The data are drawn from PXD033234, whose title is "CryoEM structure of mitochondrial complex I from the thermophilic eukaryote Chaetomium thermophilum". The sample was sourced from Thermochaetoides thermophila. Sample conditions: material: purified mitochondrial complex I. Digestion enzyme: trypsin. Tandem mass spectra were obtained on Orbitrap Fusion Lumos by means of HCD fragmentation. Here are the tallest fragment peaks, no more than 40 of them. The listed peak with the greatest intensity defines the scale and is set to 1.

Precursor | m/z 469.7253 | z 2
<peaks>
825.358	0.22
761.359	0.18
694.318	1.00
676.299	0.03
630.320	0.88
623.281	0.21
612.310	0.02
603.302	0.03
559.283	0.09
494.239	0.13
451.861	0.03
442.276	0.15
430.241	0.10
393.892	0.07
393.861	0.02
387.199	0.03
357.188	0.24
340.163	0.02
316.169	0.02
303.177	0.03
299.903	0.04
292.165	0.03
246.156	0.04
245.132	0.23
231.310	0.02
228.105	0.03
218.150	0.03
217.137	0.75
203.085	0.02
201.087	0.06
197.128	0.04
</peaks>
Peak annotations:
mz,ion
246.156,y2
494.239,y4
623.281,y5
694.318,y6
825.358,y7
245.132,b2
316.169,b3
430.241,y4-CH4SO
559.283,y5-CH4SO
630.320,y6-CH4SO
761.359,y7-CH4SO
217.137,a2
201.087,AE internal
203.085,MA internal
Ranked matches:
- LMAETM[+15.9949]AR - secure
Modifications: oxidation on M6
Elemental formula: C37H67N11O13S2
Precursor mass error: -0.1 ppm
Share of listed intensity explained: 82%
Cleavages seen: 5 of 7
Taxon: Chaetomium thermophilum
Order taken from the database: T5-M6, A7-R8